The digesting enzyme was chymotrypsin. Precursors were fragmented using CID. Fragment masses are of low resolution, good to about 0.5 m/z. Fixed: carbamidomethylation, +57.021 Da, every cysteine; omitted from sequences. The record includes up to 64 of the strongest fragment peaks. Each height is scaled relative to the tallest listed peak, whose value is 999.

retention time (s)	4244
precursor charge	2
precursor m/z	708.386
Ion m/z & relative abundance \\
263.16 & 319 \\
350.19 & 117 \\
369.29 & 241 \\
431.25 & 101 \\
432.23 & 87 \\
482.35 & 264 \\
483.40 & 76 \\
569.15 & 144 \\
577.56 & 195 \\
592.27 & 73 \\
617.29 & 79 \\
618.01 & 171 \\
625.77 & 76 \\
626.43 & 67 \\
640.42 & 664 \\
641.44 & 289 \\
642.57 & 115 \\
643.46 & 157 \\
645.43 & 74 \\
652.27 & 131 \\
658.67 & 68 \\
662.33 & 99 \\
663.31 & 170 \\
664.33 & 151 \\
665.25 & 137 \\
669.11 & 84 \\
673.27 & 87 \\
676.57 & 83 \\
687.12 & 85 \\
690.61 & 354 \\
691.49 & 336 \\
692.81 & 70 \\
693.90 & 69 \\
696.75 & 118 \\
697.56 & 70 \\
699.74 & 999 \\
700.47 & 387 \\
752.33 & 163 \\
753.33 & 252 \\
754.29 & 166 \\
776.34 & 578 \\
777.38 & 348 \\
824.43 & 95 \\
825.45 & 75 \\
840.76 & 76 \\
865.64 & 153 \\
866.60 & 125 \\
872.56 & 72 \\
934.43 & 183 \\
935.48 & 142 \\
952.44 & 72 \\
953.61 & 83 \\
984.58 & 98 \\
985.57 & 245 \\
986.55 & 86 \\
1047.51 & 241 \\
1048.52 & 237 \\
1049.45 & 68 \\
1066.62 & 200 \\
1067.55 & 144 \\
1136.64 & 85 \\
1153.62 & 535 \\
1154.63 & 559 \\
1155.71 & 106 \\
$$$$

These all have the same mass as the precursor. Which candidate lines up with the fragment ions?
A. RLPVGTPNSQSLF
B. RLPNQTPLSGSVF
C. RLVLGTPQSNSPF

The peptide is RLVLGTPQSNSPF (C). Matched ions (b and y): 3 for A, 3 for B and 14 for C.

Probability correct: 0.99
Ion assignments: 263.16: y2 | 350.19: y3 | 776.34: y7 | 934.43: y9 | 1047.51: y10 | 369.29: b3 | 482.35: b4 | 640.42: b6 | 865.64: b8 | 952.44: b9 | 1066.62: b10 | 1153.62: b11 | 625.77: b12++ | 662.33: y6-NH3 | 1136.64: b11-NH3 | 699.74: prec-H2O++ | 483.40: b4 isotope | 641.44: b6 isotope | 777.38: y7 isotope | 1067.55: b10 isotope